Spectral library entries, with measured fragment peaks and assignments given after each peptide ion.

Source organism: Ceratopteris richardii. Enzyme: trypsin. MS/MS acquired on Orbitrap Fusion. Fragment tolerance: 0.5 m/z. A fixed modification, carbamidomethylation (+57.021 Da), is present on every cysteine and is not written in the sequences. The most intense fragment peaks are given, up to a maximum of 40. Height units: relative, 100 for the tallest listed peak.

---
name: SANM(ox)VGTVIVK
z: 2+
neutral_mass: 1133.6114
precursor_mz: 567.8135
mzs: [338.87, 359.30, 404.20, 420.18, 430.22, 455.37, 458.51, 459.14, 462.27, 463.46, 488.78, 489.71, 501.47, 505.52, 519.04, 522.64, 532.33, 535.93, 545.08, 548.13, 549.16, 550.19, 555.55, 556.27, 556.91, 558.48, 559.36, 561.77, 616.50, 617.26, 648.02, 649.17, 678.20, 715.41, 716.54, 756.58, 776.29, 964.47, 965.53, 988.60]
intensities: [9, 13, 10, 14, 28, 16, 14, 13, 10, 10, 100, 20, 10, 13, 14, 12, 11, 21, 15, 11, 28, 40, 23, 25, 9, 60, 70, 12, 38, 19, 15, 10, 11, 14, 16, 23, 10, 15, 11, 13]
assignment: [null, "y3", null, "b4", null, null, "y4", null, null, null, "y9^2+", null, null, null, null, null, null, null, null, null, null, null, null, null, null, "p-H2O^2+", "y5", null, "y6", null, null, null, null, "y7", null, null, "b8", null, null, "b10"]
Match probability: 0.99